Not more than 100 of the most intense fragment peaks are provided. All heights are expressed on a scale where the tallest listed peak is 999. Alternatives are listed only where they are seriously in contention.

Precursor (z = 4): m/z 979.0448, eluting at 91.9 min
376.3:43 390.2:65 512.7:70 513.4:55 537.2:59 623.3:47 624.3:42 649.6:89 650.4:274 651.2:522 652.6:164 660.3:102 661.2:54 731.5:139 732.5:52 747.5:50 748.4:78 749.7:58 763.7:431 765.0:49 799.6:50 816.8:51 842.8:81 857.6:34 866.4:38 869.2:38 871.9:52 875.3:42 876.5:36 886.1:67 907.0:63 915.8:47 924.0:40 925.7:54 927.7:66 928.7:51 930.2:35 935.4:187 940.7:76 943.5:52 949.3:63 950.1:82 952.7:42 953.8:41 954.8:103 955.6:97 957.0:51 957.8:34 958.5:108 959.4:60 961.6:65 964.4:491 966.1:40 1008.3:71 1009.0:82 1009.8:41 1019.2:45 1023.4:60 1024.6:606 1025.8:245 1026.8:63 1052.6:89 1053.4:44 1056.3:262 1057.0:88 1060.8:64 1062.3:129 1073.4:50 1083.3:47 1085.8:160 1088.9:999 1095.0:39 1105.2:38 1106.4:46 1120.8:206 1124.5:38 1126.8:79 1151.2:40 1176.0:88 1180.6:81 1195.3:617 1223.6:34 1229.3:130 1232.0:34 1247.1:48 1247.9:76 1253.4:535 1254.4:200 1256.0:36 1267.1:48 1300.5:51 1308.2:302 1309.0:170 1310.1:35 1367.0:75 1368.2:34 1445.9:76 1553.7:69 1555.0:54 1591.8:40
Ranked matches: {"(tmt)-C(cam)FNPPPK(tmt)PEPFQFGQSSQK(tmt)PPVAGGK(ac)K(tmt)": 0.99}
PTMs: a TMT 6/10/11-plex tag on the N-terminus, carbamidomethylation on C1, a TMT 6/10/11-plex tag on K7, a TMT 6/10/11-plex tag on K19, acetylation on K26 and a TMT 6/10/11-plex tag on K27
Monoisotopic mass: 3912.1532 Da
Matched intensity: 33%
Bond coverage: 14 of 26
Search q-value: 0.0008
Source protein: Phosphorylated adapter RNA export protein (PHAX, Q9H814)
Protein positions: 87-113
Species: Homo sapiens
Residues the ladder does not order: P5-K7, P8-E9, P10-Q12, G14-Q15, S16-K19, P21-V22, G24-K26
Peaks accounted for:
376.3,y1
390.2,b1
537.2,b2
623.3,a3
650.4,b7(2+)
651.2,b3
660.3,y4
661.2,y4 13C
731.5,y5
732.5,y5 13C
748.4,b4
763.7,b9(2+)
842.8,y12(2+)
927.7,y7
935.4,y14(2+)
1009.0,y15(2+)
1024.6,y8
1025.8,y8 13C
1056.3,y23(3+)
1308.2,y20(2+)
1591.8,b22(2+)

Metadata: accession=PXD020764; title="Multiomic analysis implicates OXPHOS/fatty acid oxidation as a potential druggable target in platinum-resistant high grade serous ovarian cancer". The material is from Homo sapiens. Sample details: material: cells; health: high grade serous ovarian cancer; extract: acetyl-lysine peptide enrichment (acetylome); multiplexed conditions: cell line pairs (platinum-sensitive and resistant), carboplatin 8 h, 24 h or vehicle, plus bridge channel. The protein sample was treated with trypsin for digestion. Fragmentation: CID; instrument: Orbitrap Fusion. The fragment scans are low resolution (about ±0.5 m/z).